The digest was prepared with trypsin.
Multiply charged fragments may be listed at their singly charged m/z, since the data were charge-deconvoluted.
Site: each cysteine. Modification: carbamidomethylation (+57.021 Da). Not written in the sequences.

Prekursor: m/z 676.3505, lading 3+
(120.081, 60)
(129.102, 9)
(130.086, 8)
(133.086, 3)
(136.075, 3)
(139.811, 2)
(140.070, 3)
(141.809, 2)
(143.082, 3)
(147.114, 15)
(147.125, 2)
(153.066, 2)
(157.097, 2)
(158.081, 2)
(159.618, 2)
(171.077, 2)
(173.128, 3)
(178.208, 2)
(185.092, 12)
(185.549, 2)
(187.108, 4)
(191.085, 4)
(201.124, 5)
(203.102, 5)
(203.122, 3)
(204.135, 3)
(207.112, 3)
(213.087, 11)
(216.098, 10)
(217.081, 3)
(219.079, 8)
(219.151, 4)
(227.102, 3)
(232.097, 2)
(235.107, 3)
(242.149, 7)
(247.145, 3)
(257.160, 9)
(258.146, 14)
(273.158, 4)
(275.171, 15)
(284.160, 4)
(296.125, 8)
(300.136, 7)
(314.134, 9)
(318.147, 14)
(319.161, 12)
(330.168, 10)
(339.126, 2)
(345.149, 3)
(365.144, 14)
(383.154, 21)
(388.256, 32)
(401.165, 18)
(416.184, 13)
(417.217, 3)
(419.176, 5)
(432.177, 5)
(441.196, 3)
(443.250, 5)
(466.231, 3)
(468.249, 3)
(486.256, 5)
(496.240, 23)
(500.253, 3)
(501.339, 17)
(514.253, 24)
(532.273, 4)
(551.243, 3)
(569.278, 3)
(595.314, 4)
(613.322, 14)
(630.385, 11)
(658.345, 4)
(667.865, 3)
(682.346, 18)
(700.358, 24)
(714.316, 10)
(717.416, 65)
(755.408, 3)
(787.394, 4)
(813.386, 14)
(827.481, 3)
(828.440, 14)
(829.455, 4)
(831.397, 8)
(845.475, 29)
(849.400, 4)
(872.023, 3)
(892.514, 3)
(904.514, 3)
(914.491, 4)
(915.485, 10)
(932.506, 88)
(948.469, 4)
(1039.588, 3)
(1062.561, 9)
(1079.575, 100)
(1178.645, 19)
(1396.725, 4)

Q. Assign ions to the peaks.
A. immonium F at 120.081, y1-H2O at 129.102, y1-NH3 at 130.086, y1 at 147.114, SI-CO internal at 173.128, VS internal at 187.108, SM-CO internal at 191.085, SI internal at 201.124, a2 at 203.102, FS-CO internal at 207.112, b2-H2O at 213.087, SQ internal at 216.098, SE internal at 217.081, SM internal at 219.079, VF-CO internal at 219.151, FS internal at 235.107, LQ internal at 242.149, VF internal at 247.145, y2-H2O at 257.160, y2-NH3 at 258.146, y2 at 275.171, VSM-H2O internal at 300.136, b3-H2O at 314.134, VSM internal at 318.147, SEI internal at 330.168, y3 at 388.256, b4-H2O at 401.165, VSMV internal at 417.217, b4 at 419.176, SEIL internal at 443.250, y4 at 501.339, b5-H2O at 514.253, b6-H2O at 613.322, y5 at 630.385, b7-H2O at 700.358, y6 at 717.416, y7-NH3 at 828.440, b8-H2O at 831.397, y7 at 845.475, b8 at 849.400, y8-H2O at 914.491, y8-NH3 at 915.485, y8 at 932.506, b9 at 948.469, y9-NH3 at 1062.561, y9 at 1079.575, y10 at 1178.645, y12 at 1396.725

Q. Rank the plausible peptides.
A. ETTSIVSMVFSQSEILQK, 99%

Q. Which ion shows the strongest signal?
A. Assignment for m/z 1079.575: y9, i.e. the last 9 residues (FSQSEILQK), charge 1+.

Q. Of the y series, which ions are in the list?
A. y1, y2, y3, y4, y5, y6, y7, y8, y9, y10 and y12.